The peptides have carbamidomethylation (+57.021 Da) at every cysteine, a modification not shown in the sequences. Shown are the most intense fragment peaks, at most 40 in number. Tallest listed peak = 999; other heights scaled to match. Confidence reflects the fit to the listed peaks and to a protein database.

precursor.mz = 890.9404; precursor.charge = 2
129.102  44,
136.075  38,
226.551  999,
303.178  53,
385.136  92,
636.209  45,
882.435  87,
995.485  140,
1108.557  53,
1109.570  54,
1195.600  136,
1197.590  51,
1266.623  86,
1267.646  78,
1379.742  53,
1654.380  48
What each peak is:
- y2, 303.178
- b4-17, 385.136
- prec-17^2, 882.435
- y8, 995.485
- y9, 1108.557
- y9 isotope, 1109.570
- y10, 1195.600
- y11, 1266.623
- y12, 1379.742
Suggested sequence: QTGDLASLSFLTDEQR 0.90
PTMs: none | Theoretical neutral mass: 1779.8639 Da | Matched intensity: 37% | Backbone bonds with an ion: 6 of 15 | Order not fixed by the main ion series: Q1-D4, S9-E14, Q15-R16

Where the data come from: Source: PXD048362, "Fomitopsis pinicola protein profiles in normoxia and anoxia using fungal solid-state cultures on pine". The sample was taken from Fomitopsis pinicola. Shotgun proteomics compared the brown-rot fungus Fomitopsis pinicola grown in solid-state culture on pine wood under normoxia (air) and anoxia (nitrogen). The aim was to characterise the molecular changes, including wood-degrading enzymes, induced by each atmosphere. The protease used was trypsin. Measured on Orbitrap Exploris 480.